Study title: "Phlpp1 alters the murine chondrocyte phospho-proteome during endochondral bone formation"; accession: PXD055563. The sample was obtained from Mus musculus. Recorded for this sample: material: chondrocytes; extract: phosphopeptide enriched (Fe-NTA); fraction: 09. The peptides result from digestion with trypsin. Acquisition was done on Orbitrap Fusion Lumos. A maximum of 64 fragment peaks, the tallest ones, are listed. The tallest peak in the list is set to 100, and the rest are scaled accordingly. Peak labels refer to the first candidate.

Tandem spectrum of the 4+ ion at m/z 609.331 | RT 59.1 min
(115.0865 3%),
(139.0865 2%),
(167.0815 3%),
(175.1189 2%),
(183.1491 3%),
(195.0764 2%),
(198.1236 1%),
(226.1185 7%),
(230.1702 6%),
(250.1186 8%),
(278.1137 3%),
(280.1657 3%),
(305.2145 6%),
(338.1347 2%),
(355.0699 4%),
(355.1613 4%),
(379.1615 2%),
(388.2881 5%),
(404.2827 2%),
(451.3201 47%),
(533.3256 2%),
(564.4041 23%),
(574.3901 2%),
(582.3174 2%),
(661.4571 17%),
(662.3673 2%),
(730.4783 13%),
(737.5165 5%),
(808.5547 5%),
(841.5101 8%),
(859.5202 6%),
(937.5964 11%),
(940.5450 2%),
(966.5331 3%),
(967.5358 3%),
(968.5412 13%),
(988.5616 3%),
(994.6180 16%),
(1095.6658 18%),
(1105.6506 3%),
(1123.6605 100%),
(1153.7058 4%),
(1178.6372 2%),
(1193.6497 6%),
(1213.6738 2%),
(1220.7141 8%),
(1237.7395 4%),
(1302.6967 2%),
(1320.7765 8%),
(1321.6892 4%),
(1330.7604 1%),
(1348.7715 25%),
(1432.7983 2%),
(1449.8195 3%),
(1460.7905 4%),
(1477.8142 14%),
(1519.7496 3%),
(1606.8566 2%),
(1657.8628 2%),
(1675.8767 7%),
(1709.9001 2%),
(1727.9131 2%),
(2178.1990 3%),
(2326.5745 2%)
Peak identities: y1 +K(tmtpro) 451.3201 | y2 +L 564.4041 | y3 +P 661.4571 | b1 +(tmtpro)-K(tmtpro) 737.5165 | b2 +A 808.5547 | b3 +E 937.5964 | b4 +G 994.6180 | b5 +E 1123.6605 | b6 +P 1220.7141 | b7 +Q 1348.7715 | b8 +E 1477.8142 | b9 +E 1606.8566 | y4-H3PO4 730.4783 | y5-H3PO4 859.5202 | y6-H3PO4 988.5616 | y8-H3PO4 1213.6738 | b5-H2O 1105.6506 | b7-H2O 1330.7604 | b8-NH3 1460.7905 | b10-H3PO4 1675.8767 | a5 1095.6658 | a7 1320.7765 | a8 1449.8195 | internal PQ-CO 198.1236 | internal PQ 226.1185 | internal EPQ 355.1613 | cleaved tag 305.2145
Hits:
1. (tmtpro)-K(tmtpro)AEGEPQEES(ph)PLK(tmtpro), very high
Mods: a TMTpro tag on the N-terminus, a TMTpro tag on K1, phosphorylation on S10 and a TMTpro tag on K13; Formula: C85[13C]21H176N19[15N]6O36P; Calculated mass: 2433.2974 Da